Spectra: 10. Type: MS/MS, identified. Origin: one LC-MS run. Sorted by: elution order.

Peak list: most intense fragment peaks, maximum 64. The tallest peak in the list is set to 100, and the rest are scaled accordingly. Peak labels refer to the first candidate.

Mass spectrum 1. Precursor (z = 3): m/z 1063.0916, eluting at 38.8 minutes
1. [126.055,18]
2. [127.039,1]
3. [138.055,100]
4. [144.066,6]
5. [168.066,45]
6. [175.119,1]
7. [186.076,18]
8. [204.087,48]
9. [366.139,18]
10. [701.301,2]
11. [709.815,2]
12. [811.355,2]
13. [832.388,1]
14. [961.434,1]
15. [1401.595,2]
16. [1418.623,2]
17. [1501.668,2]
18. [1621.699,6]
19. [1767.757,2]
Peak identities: y1 +R 175.119, y6 832.388, y7 +E 961.434, HexNAc fragment oxonium 138.055, HexNAc fragment oxonium 144.066, HexNAc-2H2O oxonium 168.066, HexNAc-H2O oxonium 186.076, HexNAc oxonium 204.087, HexHexNAc oxonium 366.139, Y0²⁺ 709.815, Y1²⁺ 811.355, Y0 1418.623, Y1 1621.699, Y1+Fuc 1767.757
Shortlist:
#1 NN(+1768.64)QTEC(+57.02)FNHVR | fairly confident
Intensity explained: 91%; Bonds covered: 3 of 10; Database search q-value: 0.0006; Protein: Semaphorin-4G (Sema4g, Q9WUH7)

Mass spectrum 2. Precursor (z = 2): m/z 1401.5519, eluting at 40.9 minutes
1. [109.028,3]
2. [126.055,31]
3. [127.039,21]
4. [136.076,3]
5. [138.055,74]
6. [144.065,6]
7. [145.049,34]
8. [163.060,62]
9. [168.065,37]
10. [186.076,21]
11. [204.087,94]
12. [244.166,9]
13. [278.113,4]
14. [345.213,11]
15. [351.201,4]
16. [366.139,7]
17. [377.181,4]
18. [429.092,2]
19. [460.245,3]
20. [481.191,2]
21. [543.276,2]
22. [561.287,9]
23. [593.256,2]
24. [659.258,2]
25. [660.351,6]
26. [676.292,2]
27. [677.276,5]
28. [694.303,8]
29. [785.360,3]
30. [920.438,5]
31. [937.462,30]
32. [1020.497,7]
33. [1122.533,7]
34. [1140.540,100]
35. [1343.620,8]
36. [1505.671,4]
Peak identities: y2 +PK 244.166, y3 +T 345.213, y5 +TD 561.287, y6 +V 660.351, b2 +YN 278.113, b3 +V 377.181, b5 +TD 593.256, b6 +T 694.303, y5-H2O 543.276, b6-H2O 676.292, b6-NH3 677.276, HexNAc fragment oxonium 138.055, HexNAc fragment oxonium 144.065, HexNAc-2H2O oxonium 168.065, HexNAc-H2O oxonium 186.076, HexNAc oxonium 204.087, HexHexNAc oxonium 366.139, Y0 937.462, Y1 1140.540, Y2 1343.620, Y3 1505.671, Y immonium 136.076
Shortlist:
#1 YN(+1864.63)VTDTPK | fairly confident
Intensity explained: 71%; Bonds covered: 4 of 7; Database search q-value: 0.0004; Protein: Ferric-chelate reductase 1 (FRRS1, Q8K385)

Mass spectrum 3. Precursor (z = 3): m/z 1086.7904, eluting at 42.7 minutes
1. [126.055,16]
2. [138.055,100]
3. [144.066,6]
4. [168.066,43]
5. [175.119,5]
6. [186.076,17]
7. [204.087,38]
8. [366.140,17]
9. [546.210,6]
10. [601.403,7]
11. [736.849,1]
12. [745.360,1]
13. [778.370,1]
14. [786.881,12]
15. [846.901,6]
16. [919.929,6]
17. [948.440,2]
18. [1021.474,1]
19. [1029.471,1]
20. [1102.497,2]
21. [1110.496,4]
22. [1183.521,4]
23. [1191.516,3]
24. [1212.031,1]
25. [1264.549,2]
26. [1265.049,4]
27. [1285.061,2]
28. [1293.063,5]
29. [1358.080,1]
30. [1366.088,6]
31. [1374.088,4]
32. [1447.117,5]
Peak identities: y1 +R 175.119, y5 601.403, b4 546.210, HexNAc fragment oxonium 138.055, HexNAc fragment oxonium 144.066, HexNAc-2H2O oxonium 168.066, HexNAc-H2O oxonium 186.076, HexNAc oxonium 204.087, HexHexNAc oxonium 366.140, Y0²⁺ 745.360, Y1²⁺ 846.901, Y1+Fuc²⁺ 919.929, Y2²⁺ 948.440, Y2+Fuc²⁺ 1021.474, Y3²⁺ 1029.471, Y4²⁺ 1110.496, Y5²⁺ 1191.516
Shortlist:
#1 NRC(+57.02)DNNDTIIVR + an N-glycan of composition HexNAc4Hex5Fuc1 (+1768.640 Da) (site open) | fairly confident

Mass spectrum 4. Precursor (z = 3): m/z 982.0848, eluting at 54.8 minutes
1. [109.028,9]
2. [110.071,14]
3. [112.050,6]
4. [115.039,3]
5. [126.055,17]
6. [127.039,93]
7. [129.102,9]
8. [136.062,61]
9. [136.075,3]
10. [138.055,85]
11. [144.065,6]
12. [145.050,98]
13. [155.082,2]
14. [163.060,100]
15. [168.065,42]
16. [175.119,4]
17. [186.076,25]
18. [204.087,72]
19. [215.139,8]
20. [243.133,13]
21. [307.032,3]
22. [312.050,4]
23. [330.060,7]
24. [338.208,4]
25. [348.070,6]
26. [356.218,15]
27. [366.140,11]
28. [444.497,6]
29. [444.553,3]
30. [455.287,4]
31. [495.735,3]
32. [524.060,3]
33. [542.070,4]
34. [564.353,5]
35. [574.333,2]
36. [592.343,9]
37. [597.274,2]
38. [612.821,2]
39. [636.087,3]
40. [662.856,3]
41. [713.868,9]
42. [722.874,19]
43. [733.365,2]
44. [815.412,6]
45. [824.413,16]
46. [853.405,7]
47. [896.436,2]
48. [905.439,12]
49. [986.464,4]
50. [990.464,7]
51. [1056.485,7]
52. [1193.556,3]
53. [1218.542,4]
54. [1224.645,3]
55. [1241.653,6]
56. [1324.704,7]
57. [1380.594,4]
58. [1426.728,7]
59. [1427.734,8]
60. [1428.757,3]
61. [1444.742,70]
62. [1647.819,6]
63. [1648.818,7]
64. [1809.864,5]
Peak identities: y1 +R 175.119, b2 +EI 243.133, b3 +L 356.218, b4 +V 455.287, b5 +H 592.343, b3-H2O 338.208, b5-H2O 574.333, a2 215.139, a5 564.353, HexNAc fragment oxonium 138.055, HexNAc fragment oxonium 144.065, HexNAc-2H2O oxonium 168.065, HexNAc-H2O oxonium 186.076, HexNAc oxonium 204.087, HexHexNAc oxonium 366.140, Y1²⁺ 722.874, Y2²⁺ 824.413, Y3²⁺ 905.439, Y4²⁺ 986.464, Y0 1241.653, Y1 1444.742, Y2 1647.819, Y3 1809.864, H immonium 110.071, Y immonium 136.075, Y2 iso1 1648.818
Shortlist:
#1 EILVHPN(+1702.58)YTR | fairly confident
Intensity explained: 47%; Bonds covered: 5 of 9; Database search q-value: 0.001; Protein: Vitamin K-dependent protein C (Proc, P33587)

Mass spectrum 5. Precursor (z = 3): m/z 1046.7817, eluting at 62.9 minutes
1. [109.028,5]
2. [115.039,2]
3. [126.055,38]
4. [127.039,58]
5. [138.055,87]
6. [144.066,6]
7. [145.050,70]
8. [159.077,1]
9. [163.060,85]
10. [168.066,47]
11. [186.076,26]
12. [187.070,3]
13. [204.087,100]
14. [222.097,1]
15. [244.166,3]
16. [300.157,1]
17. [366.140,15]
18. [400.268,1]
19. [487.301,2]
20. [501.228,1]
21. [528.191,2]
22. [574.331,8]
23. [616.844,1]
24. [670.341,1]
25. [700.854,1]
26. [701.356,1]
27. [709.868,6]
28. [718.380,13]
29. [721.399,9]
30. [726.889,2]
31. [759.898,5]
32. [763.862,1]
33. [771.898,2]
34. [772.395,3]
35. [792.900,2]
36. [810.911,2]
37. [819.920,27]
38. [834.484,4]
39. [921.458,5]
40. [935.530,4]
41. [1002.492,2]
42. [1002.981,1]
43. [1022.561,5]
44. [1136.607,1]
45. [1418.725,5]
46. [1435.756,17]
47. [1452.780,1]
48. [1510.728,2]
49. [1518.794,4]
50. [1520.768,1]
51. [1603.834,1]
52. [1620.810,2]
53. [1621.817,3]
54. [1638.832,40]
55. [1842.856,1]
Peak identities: y2 +PK 244.166, y3 +R 400.268, y4 +S 487.301, y5 +S 574.331, y6 +F 721.399, y7 +L 834.484, y8 +T 935.530, y9 +S 1022.561, y10 +N 1136.607, b2 +GE 187.070, b3 +L 300.157, b5 +NS 501.228, y11-NH3²⁺ 616.844, a2 159.077, HexNAc fragment oxonium 138.055, HexNAc fragment oxonium 144.066, HexNAc-2H2O oxonium 168.066, HexNAc-H2O oxonium 186.076, HexNAc oxonium 204.087, HexHexNAc oxonium 366.140, Hex2HexNAc oxonium 528.191, Y0²⁺ 718.380, Y1²⁺ 819.920, Y2²⁺ 921.458, Y3²⁺ 1002.492, Y0 1435.756, Y1 1638.832
Shortlist:
#1 GELN(+1702.58)STLFSSRPK | fairly confident
Intensity explained: 58%; Bonds covered: 10 of 12; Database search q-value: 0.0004; Protein: Prenylcysteine oxidase 1 (Pcyox1, Q9CQF9)

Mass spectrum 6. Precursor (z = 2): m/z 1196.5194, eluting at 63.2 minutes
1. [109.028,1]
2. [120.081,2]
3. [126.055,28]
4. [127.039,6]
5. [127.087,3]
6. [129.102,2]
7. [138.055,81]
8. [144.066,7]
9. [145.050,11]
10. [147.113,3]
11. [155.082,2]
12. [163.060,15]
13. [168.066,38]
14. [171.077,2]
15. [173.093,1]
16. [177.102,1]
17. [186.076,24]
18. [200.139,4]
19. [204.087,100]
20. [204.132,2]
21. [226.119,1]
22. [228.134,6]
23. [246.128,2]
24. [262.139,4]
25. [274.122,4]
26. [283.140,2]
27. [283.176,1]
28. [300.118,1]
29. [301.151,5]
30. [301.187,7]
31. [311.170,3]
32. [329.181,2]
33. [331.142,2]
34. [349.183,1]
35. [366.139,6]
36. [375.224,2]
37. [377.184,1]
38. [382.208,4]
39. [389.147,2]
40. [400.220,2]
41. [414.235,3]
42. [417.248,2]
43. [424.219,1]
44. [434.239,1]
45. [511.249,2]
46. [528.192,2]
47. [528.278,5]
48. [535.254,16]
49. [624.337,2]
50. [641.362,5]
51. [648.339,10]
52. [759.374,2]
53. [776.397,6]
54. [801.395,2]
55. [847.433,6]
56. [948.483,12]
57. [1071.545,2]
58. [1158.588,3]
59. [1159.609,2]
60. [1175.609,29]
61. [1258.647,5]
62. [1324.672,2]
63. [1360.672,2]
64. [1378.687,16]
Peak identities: y1 +K 147.113, y2 +D 262.139, y3 +I 375.224, y4 +C(+57.02) 535.254, y5 +I 648.339, y6 +Q 776.397, y7 +A 847.433, y7²⁺ 424.219, y8 +T 948.483, b2 +NI 228.134, b3 +T 329.181, b4 +A 400.220, b5 +Q 528.278, b6 +I 641.362, b7 +C(+57.02) 801.395, y1-H2O 129.102, y6-NH3 759.374, b3-H2O 311.170, b4-H2O 382.208, b5-NH3 511.249, b6-NH3 624.337, a2 200.139, a3 301.187, HexNAc fragment oxonium 138.055, HexNAc fragment oxonium 144.066, HexNAc-2H2O oxonium 168.066, HexNAc-H2O oxonium 186.076, HexNAc oxonium 204.087, HexHexNAc oxonium 366.139, Hex2HexNAc oxonium 528.192, Y0 1175.609, Y1 1378.687, TA-H2O internal 155.082, TA internal 173.093, IC(+57.02)-CO internal 246.128, IC(+57.02) internal 274.122, TAQ-H2O internal 283.140, TAQ internal 301.151, C(+57.02)ID internal 389.147, ITAQ internal 414.235
Shortlist:
#1 N(+1216.42)ITAQIC(+57.02)IDK | fairly confident
Intensity explained: 81%; Bonds covered: 8 of 9; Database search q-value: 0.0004; Protein: Collagen alpha-1(VI) chain (Col6a1, Q04857)

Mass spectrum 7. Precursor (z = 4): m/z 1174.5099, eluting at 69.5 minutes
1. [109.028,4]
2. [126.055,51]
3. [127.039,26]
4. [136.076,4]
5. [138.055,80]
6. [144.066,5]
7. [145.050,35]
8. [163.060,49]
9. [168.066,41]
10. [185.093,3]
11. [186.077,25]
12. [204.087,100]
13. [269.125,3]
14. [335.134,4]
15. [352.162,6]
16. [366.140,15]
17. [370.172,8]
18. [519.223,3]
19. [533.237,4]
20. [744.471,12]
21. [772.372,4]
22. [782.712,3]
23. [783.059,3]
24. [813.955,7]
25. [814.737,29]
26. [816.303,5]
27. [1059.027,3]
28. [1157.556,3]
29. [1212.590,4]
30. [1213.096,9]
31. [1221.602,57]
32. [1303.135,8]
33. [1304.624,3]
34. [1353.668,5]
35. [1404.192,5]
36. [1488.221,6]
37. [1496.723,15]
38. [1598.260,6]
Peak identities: y6 744.471, y15²⁺ 813.955, y19²⁺ 1059.027, y22²⁺ +PPM 1221.602, y22³⁺ 814.737, y23²⁺ +Y 1303.135, y24²⁺ +T 1353.668, y25²⁺ +T 1404.192, y22-H2O²⁺ 1212.590, y22-NH3²⁺ 1213.096, b3-H2O 269.125, b4-H2O 370.172, b5-H2O 533.237, HexNAc fragment oxonium 138.055, HexNAc fragment oxonium 144.066, HexNAc-2H2O oxonium 168.066, HexNAc-H2O oxonium 186.077, HexNAc oxonium 204.087, HexHexNAc oxonium 366.140, Y0²⁺ 1496.723, Y1²⁺ 1598.260, Y immonium 136.076
Shortlist:
#1 N(+1702.58)ATTYPPMC(+57.02)SQDAARGQAVNDLITNRK | fairly confident
Intensity explained: 68%; Bonds covered: 7 of 26; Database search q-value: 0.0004; Protein: Carboxylesterase 1F (Ces1f, Q91WU0)

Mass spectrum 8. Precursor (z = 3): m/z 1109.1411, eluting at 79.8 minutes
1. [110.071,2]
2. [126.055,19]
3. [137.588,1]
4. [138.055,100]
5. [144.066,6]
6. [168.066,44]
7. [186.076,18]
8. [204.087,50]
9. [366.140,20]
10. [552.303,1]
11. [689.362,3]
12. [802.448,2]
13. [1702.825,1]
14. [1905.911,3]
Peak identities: y4 552.303, y5 +H 689.362, y6 +L 802.448, HexNAc fragment oxonium 138.055, HexNAc fragment oxonium 144.066, HexNAc-2H2O oxonium 168.066, HexNAc-H2O oxonium 186.076, HexNAc oxonium 204.087, HexHexNAc oxonium 366.140, Y0 1702.825, Y1 1905.911, H immonium 110.071
Shortlist:
#1 DN(+1622.58)ATQEEILHYLEK | fairly confident
Intensity explained: 93%; Bonds covered: 3 of 13; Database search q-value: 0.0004; Protein: Prosaposin (Psap, Q61207)

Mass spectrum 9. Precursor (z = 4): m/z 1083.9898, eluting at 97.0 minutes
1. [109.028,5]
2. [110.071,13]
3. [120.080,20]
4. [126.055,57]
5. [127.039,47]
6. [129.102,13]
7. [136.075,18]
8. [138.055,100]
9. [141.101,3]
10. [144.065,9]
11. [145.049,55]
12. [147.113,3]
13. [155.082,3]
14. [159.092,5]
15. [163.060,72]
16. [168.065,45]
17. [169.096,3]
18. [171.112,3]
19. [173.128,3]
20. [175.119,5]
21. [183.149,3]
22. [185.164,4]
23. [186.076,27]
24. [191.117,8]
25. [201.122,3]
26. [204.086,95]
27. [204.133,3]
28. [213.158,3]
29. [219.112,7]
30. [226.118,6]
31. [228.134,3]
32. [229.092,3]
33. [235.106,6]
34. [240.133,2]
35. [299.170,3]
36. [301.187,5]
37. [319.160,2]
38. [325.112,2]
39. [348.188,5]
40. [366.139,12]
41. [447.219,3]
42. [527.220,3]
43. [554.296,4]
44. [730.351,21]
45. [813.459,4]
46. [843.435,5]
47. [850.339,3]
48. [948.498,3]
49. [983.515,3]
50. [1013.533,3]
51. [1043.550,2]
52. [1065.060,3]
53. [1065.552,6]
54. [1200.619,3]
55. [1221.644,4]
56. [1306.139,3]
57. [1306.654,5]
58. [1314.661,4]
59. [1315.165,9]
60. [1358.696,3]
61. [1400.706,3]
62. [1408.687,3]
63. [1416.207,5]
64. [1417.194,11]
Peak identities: y1 +K 147.113, y2 +G 204.133, y3 +D 319.160, y4 +Q 447.219, y6 +PW 730.351, y7 +L 843.435, y9 +GI 1013.533, y11 +HA 1221.644, y12 +H 1358.696, y17²⁺ 983.515, y18²⁺ +Y 1065.060, y21²⁺ +GTL 1200.619, b2 +NN 229.092, y1-H2O 129.102, HexNAc fragment oxonium 138.055, HexNAc fragment oxonium 144.065, HexNAc-2H2O oxonium 168.065, HexNAc-H2O oxonium 186.076, HexNAc oxonium 204.086, HexHexNAc oxonium 366.139, Y0²⁺ 1314.661, Y1²⁺ 1416.207, GI internal 171.112, YA internal 235.106, LYA internal 348.188, PWQD internal 527.220, H immonium 110.071, F immonium 120.080, Y immonium 136.075, W immonium 159.092, Y0²⁺ iso1 1315.165
Shortlist:
#1 NN(+1702.58)GTLYAYIFLHHAGILPWQDGK selected as M+2 | fairly confident
Intensity explained: 57%; Bonds covered: 12 of 22; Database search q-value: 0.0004; Protein: Lipid scramblase CLPTM1L (Clptm1l, Q8BXA5)

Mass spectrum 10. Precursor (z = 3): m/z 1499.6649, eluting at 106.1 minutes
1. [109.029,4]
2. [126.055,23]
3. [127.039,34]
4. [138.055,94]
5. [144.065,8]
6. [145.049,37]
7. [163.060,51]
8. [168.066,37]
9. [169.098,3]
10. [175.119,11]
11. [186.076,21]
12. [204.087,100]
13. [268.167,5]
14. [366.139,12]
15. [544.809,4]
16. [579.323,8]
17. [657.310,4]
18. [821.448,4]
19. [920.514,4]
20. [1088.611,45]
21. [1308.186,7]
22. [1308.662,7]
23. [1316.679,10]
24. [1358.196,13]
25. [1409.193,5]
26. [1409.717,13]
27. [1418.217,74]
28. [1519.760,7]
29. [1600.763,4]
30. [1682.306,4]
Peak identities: y1 +R 175.119, y4 +QYL 579.323, y6 +IE 821.448, y7 +V 920.514, y9 +PA 1088.611, y9²⁺ 544.809, b5 657.310, HexNAc fragment oxonium 138.055, HexNAc fragment oxonium 144.065, HexNAc-2H2O oxonium 168.066, HexNAc-H2O oxonium 186.076, HexNAc oxonium 204.087, HexHexNAc oxonium 366.139, Y0²⁺ 1316.679, Y1²⁺ 1418.217, Y2²⁺ 1519.760, PA internal 169.098, PAV internal 268.167
Shortlist:
#1 RFHSELN(+1864.63)ISESMIPAVIEQYLR | fairly confident
Intensity explained: 69%; Bonds covered: 6 of 21; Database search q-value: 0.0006; Protein: Carboxylesterase 1C (Ces1c, P23953)

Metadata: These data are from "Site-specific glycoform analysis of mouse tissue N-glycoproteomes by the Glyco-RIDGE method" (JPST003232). Organism(s): Mus musculus. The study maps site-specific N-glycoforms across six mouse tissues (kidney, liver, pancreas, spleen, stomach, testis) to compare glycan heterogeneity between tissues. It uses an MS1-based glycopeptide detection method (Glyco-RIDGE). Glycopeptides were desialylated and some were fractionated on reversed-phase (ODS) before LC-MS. Tissue proteins digested, glycopeptides enriched and desialylated (sialidase), optionally fractionated on ODS; analysed on monolithic column nanoLC with LTQ Orbitrap Velos, data-dependent HCD. The enzyme used for digestion was trypsin. The instrument used was LTQ Orbitrap Velos.